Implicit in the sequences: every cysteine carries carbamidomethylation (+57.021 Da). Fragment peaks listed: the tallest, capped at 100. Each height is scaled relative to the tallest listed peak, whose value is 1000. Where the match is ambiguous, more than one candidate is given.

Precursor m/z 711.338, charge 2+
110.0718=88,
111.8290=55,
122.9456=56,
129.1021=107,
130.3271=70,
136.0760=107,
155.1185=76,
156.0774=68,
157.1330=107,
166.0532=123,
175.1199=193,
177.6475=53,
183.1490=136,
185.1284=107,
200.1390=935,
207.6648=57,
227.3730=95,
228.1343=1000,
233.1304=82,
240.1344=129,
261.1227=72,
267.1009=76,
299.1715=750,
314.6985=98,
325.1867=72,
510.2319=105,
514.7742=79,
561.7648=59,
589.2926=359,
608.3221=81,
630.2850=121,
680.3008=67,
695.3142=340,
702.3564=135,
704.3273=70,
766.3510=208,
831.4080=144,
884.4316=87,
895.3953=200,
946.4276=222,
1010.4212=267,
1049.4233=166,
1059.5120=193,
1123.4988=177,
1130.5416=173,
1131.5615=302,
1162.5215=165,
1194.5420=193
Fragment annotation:
m/z 157.1330: LA-CO internal
m/z 166.0532: y1
m/z 185.1284: LA internal
m/z 200.1390: a2
m/z 228.1343: b2
m/z 267.1009: y2
m/z 299.1715: b3
m/z 510.2319: y4
m/z 695.3142: y6
m/z 702.3564: y7-CH4SO
m/z 766.3510: y7
m/z 895.3953: y8
m/z 946.4276: y9-CH4SO
m/z 1010.4212: y9
m/z 1059.5120: y10-CH4SO
m/z 1123.4988: y10
m/z 1130.5416: y11-CH4SO
m/z 1194.5420: y11
Top hit: NLALDEAGQRSTM[Oxidation] [confident, 99%]
Elemental formula: C56H96N18O23S | Calculated monoisotopic mass: 1420.6616 Da | Explained intensity: 62% | Cleavages seen: 9 of 12 | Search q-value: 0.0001 | Protein match: Plasma membrane ascorbate-dependent reductase CYBRD1 (CYBRD1, Q53TN4) | Protein positions: 274-286 | Protein's organism: Homo sapiens | Observed mass: 1420.661 Da | Order taken from the database: N1-L2, G8-Q9, R10-S11

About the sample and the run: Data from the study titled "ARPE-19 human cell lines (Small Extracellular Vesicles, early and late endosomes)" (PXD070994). This one is from Homo sapiens. Recorded for this sample: strain: ARPE-19; material: small extracellular vesicles. Proteolysis was carried out with trypsin. Tandem mass spectra were obtained on Q Exactive HF.